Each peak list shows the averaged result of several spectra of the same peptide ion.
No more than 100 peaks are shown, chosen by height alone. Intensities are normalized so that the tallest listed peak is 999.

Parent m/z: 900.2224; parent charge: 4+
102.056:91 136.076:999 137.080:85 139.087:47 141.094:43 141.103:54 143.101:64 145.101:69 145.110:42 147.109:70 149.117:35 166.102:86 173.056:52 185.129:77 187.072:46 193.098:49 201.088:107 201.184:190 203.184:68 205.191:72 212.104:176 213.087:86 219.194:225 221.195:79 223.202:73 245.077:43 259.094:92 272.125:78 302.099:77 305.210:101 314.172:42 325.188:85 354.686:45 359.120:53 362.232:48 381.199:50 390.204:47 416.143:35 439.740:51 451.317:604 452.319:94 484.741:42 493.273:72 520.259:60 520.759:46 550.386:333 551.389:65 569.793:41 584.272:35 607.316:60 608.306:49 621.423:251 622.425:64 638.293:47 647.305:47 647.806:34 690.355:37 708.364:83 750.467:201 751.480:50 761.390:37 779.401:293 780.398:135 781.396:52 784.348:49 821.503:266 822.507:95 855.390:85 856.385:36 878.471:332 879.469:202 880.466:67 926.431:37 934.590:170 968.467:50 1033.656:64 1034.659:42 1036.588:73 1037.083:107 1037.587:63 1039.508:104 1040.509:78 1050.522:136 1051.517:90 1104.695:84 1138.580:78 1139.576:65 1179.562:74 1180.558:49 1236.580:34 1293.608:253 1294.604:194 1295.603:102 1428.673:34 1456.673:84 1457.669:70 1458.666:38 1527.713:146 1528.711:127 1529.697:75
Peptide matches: {"(+304.21)-GMNTAVGDEGGYAPNLGSNAEALAVIAEAVK(+304.21)": "99%"}
Modifications: an iTRAQ 8-plex tag on the N-terminus and an iTRAQ 8-plex tag on K31
Calculated monoisotopic mass: 3596.8606 Da
Share of listed intensity explained: 72%
Source protein: Enolase (eno, P0A6P9)
Organism: Escherichia coli
Order not fixed by the main ion series: G7-D8, P14-L23
Matched peaks: 102.056 Imm-E | 136.076 Imm-Y | 137.080 Imm-Y isotope | 173.056 int GD | 185.129 int AL | 187.072 int EG | 201.088 int AE | 212.104 int PN | 245.077 int DE | 272.125 int VGD | 302.099 int GDE | 305.210 whole tag | 314.172 int EAL | 325.188 int PNL | 359.120 int GDEG | 362.232 b1 | 451.317 y1 | 452.319 y1 isotope | 493.273 b2 | 550.386 y2 | 551.389 y2 isotope | 607.316 b3 | 621.423 y3 | 622.425 y3 isotope | 690.355 b4-H2O | 708.364 b4 | 750.467 y4 | 751.480 y4 isotope | 761.390 b5-H2O | 779.401 b5 | 780.398 b5 isotope | 781.396 b5 2nd isotope | 821.503 y5 | 822.507 y5 isotope | 878.471 b6 | 879.469 b6 isotope | 880.466 b6 2nd isotope | 934.590 y6 | 1033.656 y7 | 1034.659 y7 isotope | 1050.522 b8 | 1051.517 b8 isotope | 1104.695 y8 | 1179.562 b9 | 1180.558 b9 isotope | 1236.580 b10 | 1293.608 b11 | 1294.604 b11 isotope | 1295.603 b11 2nd isotope | 1428.673 a12 | 1456.673 b12 | 1457.669 b12 isotope | 1458.666 b12 2nd isotope | 1527.713 b13 | 1528.711 b13 isotope | 1529.697 b13 2nd isotope

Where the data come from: Sampled organism(s): Escherichia coli. Peptide fragmentation: HCD.